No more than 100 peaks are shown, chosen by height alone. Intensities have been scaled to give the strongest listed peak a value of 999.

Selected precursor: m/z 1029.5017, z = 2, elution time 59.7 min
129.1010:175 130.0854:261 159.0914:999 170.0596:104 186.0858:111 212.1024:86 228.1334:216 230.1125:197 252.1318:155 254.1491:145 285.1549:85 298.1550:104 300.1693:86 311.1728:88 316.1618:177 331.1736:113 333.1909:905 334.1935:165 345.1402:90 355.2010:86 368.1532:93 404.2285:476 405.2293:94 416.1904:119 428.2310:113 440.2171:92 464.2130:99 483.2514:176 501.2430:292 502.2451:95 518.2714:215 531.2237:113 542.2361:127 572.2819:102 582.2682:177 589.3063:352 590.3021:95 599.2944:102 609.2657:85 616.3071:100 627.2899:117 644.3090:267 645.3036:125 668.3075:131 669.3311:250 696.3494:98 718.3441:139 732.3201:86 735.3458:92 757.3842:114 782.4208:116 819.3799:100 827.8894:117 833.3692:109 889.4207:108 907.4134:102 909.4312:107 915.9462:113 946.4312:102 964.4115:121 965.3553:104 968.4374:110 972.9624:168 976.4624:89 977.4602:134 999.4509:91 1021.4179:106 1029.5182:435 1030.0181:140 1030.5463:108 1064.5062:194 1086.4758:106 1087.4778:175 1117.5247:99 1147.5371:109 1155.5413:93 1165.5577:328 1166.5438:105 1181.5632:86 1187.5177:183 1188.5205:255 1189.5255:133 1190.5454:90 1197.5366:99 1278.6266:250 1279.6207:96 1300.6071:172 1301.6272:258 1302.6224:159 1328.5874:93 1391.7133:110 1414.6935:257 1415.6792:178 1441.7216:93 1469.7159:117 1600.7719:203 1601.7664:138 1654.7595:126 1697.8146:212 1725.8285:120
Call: unknown
Observed mass: 2056.989 Da

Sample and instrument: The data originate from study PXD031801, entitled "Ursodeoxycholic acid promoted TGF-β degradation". This sample is of Mus musculus origin. Sample conditions: strain: HEK293T; material: immunoprecipitate from cells. The protease here was trypsin. Instrument used: Orbitrap Fusion Lumos. Fragmentation used: HCD.